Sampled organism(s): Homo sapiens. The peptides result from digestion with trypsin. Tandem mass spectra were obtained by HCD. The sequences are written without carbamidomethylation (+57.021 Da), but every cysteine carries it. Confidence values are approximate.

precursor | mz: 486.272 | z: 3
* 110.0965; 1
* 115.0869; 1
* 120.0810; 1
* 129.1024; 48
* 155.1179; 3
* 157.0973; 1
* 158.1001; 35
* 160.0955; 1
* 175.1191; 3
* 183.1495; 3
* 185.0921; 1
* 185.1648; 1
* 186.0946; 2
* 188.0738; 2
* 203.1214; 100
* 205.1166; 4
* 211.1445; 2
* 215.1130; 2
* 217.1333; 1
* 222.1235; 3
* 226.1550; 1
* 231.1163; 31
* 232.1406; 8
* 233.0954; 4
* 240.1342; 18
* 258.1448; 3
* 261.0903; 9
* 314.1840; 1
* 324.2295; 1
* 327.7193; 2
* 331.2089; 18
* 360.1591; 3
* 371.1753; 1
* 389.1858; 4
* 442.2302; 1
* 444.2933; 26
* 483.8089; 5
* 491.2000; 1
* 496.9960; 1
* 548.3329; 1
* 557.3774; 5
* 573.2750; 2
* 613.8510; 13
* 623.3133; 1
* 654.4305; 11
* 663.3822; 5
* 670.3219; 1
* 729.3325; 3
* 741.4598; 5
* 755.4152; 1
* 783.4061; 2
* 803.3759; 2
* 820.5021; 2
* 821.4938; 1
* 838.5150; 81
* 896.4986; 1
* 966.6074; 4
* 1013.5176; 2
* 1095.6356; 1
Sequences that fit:
  MVMEKPSPLLVGR (0.99)
PTMs: none
Formula: C64H113N17O17S2
Monoisotopic mass: 1455.7942 Da
Share of listed intensity explained: 86%
Bond coverage: 12 of 12
Precursor neutral mass: 1455.794 Da
Residues whose order the peaks leave open: none
Fragment ions: 129.1024 int VG-CO, 157.0973 int VG, 175.1191 y1, 183.1495 int PL-CO, 185.0921 int PS, 203.1214 a2, 211.1445 int PL, 215.1130 y2-NH3, 226.1550 int KP, 231.1163 b2, 232.1406 y2, 233.0954 int ME-CO, 240.1342 int EK-H2O, 258.1448 int EK, 261.0903 int ME, 314.1840 y3-NH3, 324.2295 int PLL, 327.7193 y6++, 331.2089 y3, 360.1591 int VME, 371.1753 int MEK-H2O, 389.1858 int MEK, 442.2302 int EKPS, 444.2933 y4, 483.8089 y9++, 491.2000 b4, 548.3329 y10++, 557.3774 y5, 613.8510 y11++, 654.4305 y6, 663.3822 y12++, 741.4598 y7, 803.3759 b7, 820.5021 y8-H2O, 821.4938 y8-NH3, 838.5150 y8, 966.6074 y9, 1013.5176 b9